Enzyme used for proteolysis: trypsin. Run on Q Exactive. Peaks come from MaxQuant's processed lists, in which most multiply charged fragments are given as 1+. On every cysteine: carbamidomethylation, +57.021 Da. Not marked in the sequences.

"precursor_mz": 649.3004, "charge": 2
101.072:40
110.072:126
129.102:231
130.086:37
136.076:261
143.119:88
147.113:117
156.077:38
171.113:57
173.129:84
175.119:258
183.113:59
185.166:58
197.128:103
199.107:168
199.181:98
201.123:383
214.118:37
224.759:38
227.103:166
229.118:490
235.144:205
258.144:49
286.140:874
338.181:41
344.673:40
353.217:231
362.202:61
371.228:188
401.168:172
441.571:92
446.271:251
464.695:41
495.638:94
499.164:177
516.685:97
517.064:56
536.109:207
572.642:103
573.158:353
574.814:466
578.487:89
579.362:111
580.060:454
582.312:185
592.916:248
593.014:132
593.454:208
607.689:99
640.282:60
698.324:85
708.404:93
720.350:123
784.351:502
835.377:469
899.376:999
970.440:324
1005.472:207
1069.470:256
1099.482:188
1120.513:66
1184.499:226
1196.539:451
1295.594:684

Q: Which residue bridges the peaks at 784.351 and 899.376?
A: The interval measures 115.025 and matches aspartate (D), residue mass 115.027.

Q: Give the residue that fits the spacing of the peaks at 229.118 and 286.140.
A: The gap equals 57.022 and corresponds to glycine (G), which has a residue mass of 57.021.

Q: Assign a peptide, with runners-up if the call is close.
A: IDGLDSSTM[+15.9949]NTK [99%]

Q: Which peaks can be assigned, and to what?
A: 129.102 y1-H2O, 130.086 y1-NH3, 147.113 y1, 201.123 a2, 229.118 b2, 258.144 a3, 286.140 b3, 362.202 y3, 401.168 internal-DGLD, 720.350 y7-CH4SO, 784.351 y7, 835.377 y8-CH4SO, 899.376 y8, 1069.470 y10, 1120.513 y11-CH4SO, 1184.499 y11